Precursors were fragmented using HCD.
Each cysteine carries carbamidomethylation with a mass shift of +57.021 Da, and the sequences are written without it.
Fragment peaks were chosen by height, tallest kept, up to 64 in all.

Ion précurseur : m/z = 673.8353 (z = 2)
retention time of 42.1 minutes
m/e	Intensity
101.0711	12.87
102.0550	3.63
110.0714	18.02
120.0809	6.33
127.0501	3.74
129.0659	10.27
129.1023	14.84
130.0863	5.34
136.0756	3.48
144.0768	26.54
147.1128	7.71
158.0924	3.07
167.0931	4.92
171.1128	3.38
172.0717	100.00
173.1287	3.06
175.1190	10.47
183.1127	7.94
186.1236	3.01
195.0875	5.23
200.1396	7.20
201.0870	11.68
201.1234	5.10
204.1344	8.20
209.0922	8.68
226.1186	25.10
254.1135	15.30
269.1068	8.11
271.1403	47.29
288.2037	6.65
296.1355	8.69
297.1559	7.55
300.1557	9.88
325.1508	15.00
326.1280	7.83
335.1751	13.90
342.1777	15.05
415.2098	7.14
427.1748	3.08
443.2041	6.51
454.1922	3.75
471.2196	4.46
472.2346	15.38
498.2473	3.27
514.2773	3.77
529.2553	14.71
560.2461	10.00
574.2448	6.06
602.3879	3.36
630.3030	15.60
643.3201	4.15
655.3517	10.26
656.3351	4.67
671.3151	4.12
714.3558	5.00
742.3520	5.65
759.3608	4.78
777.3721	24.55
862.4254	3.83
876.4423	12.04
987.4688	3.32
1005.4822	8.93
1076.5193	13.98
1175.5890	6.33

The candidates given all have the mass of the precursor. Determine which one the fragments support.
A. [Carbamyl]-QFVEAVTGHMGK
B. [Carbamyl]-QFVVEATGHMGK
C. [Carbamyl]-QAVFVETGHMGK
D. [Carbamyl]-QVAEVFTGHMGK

D, sequence [Carbamyl]-QVAEVFTGHMGK.

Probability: 0.99
Explained peaks:
101.0711 → immonium Q
102.0550 → immonium E
110.0714 → immonium H
120.0809 → immonium F
129.1023 → y1-H2O
130.0863 → y1-NH3
144.0768 → a1
147.1128 → y1
167.0931 → GH-CO internal
171.1128 → VA internal
172.0717 → b1
186.1236 → y2-H2O
195.0875 → GH internal
201.0870 → AE internal
204.1344 → y2
254.1135 → b2-NH3
269.1068 → HM internal
271.1403 → b2
296.1355 → TGH internal
300.1557 → VAE internal
325.1508 → b3-NH3
326.1280 → GHM internal
335.1751 → y3
342.1777 → b3
427.1748 → TGHM internal
443.2041 → FTGH internal
454.1922 → b4-NH3
471.2196 → b4
472.2346 → y4
529.2553 → y5
630.3030 → y6
759.3608 → y7-H2O
777.3721 → y7
876.4423 → y8
987.4688 → y9-H2O
1005.4822 → y9
1076.5193 → y10
1175.5890 → y11